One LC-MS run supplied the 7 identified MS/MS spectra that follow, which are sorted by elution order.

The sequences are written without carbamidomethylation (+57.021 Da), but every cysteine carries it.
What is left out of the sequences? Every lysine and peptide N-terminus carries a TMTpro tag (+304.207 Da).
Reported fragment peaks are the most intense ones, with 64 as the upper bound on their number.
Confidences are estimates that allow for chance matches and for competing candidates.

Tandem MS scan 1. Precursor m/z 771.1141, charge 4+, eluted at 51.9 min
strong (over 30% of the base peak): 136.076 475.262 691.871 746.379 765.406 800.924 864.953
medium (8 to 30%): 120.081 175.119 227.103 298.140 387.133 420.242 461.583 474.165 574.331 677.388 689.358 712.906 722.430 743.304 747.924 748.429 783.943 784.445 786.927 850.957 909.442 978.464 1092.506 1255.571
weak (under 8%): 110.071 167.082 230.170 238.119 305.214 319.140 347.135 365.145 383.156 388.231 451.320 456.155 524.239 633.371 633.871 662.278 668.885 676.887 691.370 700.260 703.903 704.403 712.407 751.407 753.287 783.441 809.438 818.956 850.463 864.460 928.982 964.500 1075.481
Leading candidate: N[Deamidated]GLHRPVSTDFAQYNS[Phospho]YGDVSGGVR
How sure: 0.90
Runners-up: -
Theoretical neutral mass: 3080.4314 Da
Share of listed intensity explained: 60%
What each peak is:
* 110.07 = imm H
* 120.08 = imm F
* 136.08 = imm Y
* 175.12 = y1
* 305.21 = cleaved tag
* 388.23 = y4
* 420.24 = b1
* 461.58 = b10+++
* 475.26 = y5
* 574.33 = y6
* 689.36 = y7
* 691.87 = b10++
* 746.38 = y8
* 765.41 = b11++
* 800.92 = b12++
* 864.95 = b13++
* 909.44 = y9
* 978.46 = y10-H3PO4
* 1092.51 = y11-H3PO4
* 1255.57 = y12-H3PO4

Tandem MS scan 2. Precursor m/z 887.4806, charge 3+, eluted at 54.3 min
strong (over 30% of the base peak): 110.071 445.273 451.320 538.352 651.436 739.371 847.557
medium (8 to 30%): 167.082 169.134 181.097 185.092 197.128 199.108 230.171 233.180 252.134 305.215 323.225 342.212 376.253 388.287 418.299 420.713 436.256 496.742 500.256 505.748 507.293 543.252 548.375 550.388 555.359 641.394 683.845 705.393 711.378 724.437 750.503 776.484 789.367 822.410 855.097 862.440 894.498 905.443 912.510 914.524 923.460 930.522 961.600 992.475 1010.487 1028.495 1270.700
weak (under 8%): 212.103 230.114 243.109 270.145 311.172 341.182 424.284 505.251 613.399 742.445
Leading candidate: AS[Phospho]PVTTSPTAATTQNPVLSK selected as M+1
How sure: 0.99
Runners-up: -
Theoretical neutral mass: 2658.4127 Da
Share of listed intensity explained: 65%
What each peak is:
* 167.08 = internal SP-H2O
* 169.13 = internal PV-CO
* 181.10 = internal PT-H2O
* 185.09 = internal SP
* 197.13 = internal PV
* 199.11 = internal PT
* 212.10 = internal NP
* 230.11 = internal TQ
* 243.11 = internal QN
* 252.13 = internal PTA-H2O
* 270.15 = internal PTA
* 305.22 = cleaved tag
* 311.17 = internal NPV
* 341.18 = internal PTAA
* 376.25 = b1
* 424.28 = y5++
* 445.27 = b2-H3PO4
* 451.32 = y1
* 538.35 = y2
* 543.25 = b2
* 641.39 = b4-H3PO4
* 651.44 = y3
* 711.38 = a4
* 739.37 = b4
* 742.45 = b5-H3PO4
* 750.50 = y4
* 822.41 = b5-H2O
* 847.56 = y5
* 923.46 = b6-H2O
* 930.52 = b7-H3PO4
* 961.60 = y6
* 1010.49 = b7-H2O
* 1028.50 = b7
* 1270.70 = b11-H3PO4

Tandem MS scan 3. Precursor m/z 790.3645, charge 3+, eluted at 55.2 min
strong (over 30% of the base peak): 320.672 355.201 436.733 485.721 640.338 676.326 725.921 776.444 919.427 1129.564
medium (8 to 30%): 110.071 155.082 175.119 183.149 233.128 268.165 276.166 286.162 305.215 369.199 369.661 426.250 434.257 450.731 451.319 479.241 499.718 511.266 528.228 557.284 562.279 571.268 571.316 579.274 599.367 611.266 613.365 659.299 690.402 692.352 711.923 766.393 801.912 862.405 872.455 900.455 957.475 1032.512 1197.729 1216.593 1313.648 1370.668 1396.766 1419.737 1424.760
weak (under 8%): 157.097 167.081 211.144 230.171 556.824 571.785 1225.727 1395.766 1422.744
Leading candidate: EHS[Phospho]PYGPSPLGWPSSETR selected as M+1
How sure: 0.90
Runners-up: -
Theoretical neutral mass: 2367.0857 Da
Share of listed intensity explained: 60%
What each peak is:
* 110.07 = imm H
* 155.08 = internal GP
* 175.12 = y1
* 183.15 = internal PL-CO
* 211.14 = internal PL
* 268.17 = internal PLG
* 276.17 = y2
* 286.16 = b2++
* 305.22 = cleaved tag
* 320.67 = b3-H3PO4++
* 369.20 = b4-H3PO4++
* 369.66 = b3++
* 434.26 = b1
* 450.73 = b5-H3PO4++
* 479.24 = b6-H3PO4++
* 499.72 = b5++
* 528.23 = b6++
* 571.32 = b2
* 579.27 = y5
* 611.27 = b8-H2O++
* 640.34 = b3-H3PO4
* 659.30 = y6-NH3
* 676.33 = y6
* 862.41 = y7
* 900.46 = b5-H3PO4
* 919.43 = y8
* 957.48 = b6-H3PO4
* 1032.51 = y9
* 1129.56 = y10
* 1216.59 = y11
* 1313.65 = y12
* 1370.67 = y13

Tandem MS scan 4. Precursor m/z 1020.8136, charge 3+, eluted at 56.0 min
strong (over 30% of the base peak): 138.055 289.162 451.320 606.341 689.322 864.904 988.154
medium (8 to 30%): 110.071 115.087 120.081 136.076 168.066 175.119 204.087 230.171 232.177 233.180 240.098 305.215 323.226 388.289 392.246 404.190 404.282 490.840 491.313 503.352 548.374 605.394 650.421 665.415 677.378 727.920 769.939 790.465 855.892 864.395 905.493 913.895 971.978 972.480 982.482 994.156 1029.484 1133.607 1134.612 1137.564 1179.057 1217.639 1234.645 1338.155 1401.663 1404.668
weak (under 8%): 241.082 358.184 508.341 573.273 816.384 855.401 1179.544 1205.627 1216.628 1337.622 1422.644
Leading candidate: SVDALDDLTPPSTAESGS[Phospho]RSPTSN[Deamidated]GGR selected as M+1
How sure: 0.90
Runners-up: -
Theoretical neutral mass: 3058.4053 Da
Share of listed intensity explained: 40%
What each peak is:
* 175.12 = y1
* 289.16 = y3
* 305.22 = cleaved tag
* 392.25 = b1
* 404.19 = y4
* 491.31 = b2
* 573.27 = y12-H3PO4++
* 606.34 = b3
* 677.38 = b4
* 689.32 = y7
* 790.47 = b5
* 864.40 = y18-H3PO4++
* 864.90 = y18-H3PO4++ iso1
* 905.49 = b6
* 1133.61 = b8
* 1134.61 = b8 iso1
* 1216.63 = b9-H2O
* 1217.64 = b9-H2O iso1
* 1234.65 = b9

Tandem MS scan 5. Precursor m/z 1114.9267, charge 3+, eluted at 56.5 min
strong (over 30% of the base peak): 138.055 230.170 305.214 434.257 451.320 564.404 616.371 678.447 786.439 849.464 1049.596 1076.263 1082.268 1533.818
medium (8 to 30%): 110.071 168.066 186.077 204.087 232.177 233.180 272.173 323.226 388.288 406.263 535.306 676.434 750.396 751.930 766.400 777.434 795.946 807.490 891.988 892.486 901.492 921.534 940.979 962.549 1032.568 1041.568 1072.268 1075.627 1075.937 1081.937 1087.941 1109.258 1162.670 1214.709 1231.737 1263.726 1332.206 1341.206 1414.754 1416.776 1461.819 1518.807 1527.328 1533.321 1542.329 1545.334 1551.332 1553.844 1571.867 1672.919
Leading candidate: ETSQVILRPSSS[Phospho]PNPTTIQNENLK selected as M+1
How sure: 0.95
Runners-up: -
Theoretical neutral mass: 3340.7525 Da
Share of listed intensity explained: 60%
What each peak is:
* 305.21 = cleaved tag
* 406.26 = a1
* 434.26 = b1
* 451.32 = y1
* 535.31 = b2
* 564.40 = y2
* 616.37 = b8++
* 678.45 = y3
* 750.40 = b4
* 751.93 = b11++
* 786.44 = b12-H3PO4++
* 807.49 = y4
* 849.46 = b5
* 891.99 = b14-H3PO4++
* 892.49 = b14-H3PO4++ iso1
* 921.53 = y5
* 940.98 = b14++
* 962.55 = b6
* 1032.57 = y6-NH3
* 1041.57 = b17-H3PO4++
* 1049.60 = y6
* 1075.63 = b7
* 1081.94 = prec-H3PO4+++
* 1082.27 = prec-H3PO4+++ iso1
* 1162.67 = y7
* 1214.71 = b8-NH3
* 1231.74 = b8
* 1263.73 = y8
* 1461.82 = y10
* 1571.87 = b12-H3PO4
* 1672.92 = y12

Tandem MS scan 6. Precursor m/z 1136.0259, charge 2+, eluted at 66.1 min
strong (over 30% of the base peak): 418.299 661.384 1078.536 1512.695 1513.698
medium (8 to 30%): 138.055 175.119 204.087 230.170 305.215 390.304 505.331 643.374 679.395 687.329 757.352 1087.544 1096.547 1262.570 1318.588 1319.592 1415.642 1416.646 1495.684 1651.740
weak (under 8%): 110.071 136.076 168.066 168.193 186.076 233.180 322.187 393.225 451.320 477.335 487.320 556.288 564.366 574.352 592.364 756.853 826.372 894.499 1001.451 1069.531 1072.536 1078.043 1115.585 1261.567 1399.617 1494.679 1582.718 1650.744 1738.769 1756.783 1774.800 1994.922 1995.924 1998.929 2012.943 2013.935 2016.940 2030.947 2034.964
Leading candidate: LSSS[Phospho]PPGPYGQEMYAFR
How sure: 0.99
Runners-up: -
Theoretical neutral mass: 2270.0404 Da
Share of listed intensity explained: 45%
Peptide ends: one end was not made by the enzyme
What each peak is:
* 136.08 = imm Y
* 175.12 = y1
* 305.22 = cleaved tag
* 322.19 = y2
* 390.30 = a1
* 393.23 = y3
* 418.30 = b1
* 477.34 = a2
* 487.32 = b2-H2O
* 505.33 = b2
* 556.29 = y4
* 564.37 = a3
* 574.35 = b3-H2O
* 592.36 = b3
* 661.38 = b4-H3PO4
* 687.33 = y5
* 756.85 = y13++
* 1001.45 = y8
* 1261.57 = y10
* 1262.57 = y10 iso1
* 1318.59 = y11
* 1319.59 = y11 iso1
* 1415.64 = y12
* 1494.68 = y13-H2O
* 1512.70 = y13

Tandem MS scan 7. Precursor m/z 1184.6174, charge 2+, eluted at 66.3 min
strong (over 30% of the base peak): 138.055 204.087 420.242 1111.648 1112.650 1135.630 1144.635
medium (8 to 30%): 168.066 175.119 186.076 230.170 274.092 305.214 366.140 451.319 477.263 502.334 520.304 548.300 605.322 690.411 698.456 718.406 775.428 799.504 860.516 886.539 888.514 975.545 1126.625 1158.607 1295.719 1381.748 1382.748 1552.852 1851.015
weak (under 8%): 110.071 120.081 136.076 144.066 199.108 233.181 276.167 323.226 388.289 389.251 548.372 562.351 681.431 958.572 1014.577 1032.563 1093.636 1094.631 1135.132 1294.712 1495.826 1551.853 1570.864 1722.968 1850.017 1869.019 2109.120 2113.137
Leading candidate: DGAGLGLSGGS[Phospho]PGASTPVLLTR selected as M+1
How sure: 0.99
Runners-up: -
Theoretical neutral mass: 2366.2167 Da
Share of listed intensity explained: 65%
What each peak is:
* 175.12 = y1
* 199.11 = internal TP
* 276.17 = y2
* 305.21 = cleaved tag
* 389.25 = y3
* 420.24 = b1
* 477.26 = b2
* 502.33 = y4
* 520.30 = a3
* 548.30 = b3
* 605.32 = b4
* 681.43 = y6-NH3
* 690.41 = a5
* 698.46 = y6
* 718.41 = b5
* 775.43 = b6
* 799.50 = y7
* 860.52 = a7
* 886.54 = y8
* 888.51 = b7
* 975.55 = b8
* 1032.56 = b9
* 1093.64 = y11-H2O
* 1094.63 = y11-NH3
* 1111.65 = y11
* 1112.65 = y11 iso1
* 1135.13 = prec-H3PO4++
* 1135.63 = prec-H3PO4++ iso1
* 1158.61 = b11-H3PO4
* 1294.71 = y14-H3PO4
* 1295.72 = y14-H3PO4 iso1
* 1381.75 = y15-H3PO4
* 1382.75 = y15-H3PO4 iso1
* 1551.85 = y17-H3PO4
* 1552.85 = y17-H3PO4 iso1
* 1850.02 = y21-H3PO4
* 1851.02 = y21-H3PO4 iso1

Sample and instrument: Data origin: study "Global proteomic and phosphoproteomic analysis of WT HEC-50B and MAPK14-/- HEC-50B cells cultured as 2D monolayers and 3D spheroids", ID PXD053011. This sample is of Homo sapiens origin. CSK lysis, reduction/alkylation, LysC/trypsin digestion, TMTpro 16plex labelling, pooling, high pH reversed-phase fractionation, Fe-NTA phosphopeptide enrichment; nanoLC on Aurora C18, 100 min gradient, Orbitrap Exploris 480 turboTMTpro, HCD. Experimental condition: strain: HEC-50B; material: cells; time: 12 days culture; extract: phosphopeptides (Fe-NTA enrichment); mixed conditions: wild type and MAPK14 knockout, 2D monolayer and 3D spheroid; fraction: 2. Digested with trypsin. Acquired on Orbitrap Exploris 480 with HCD.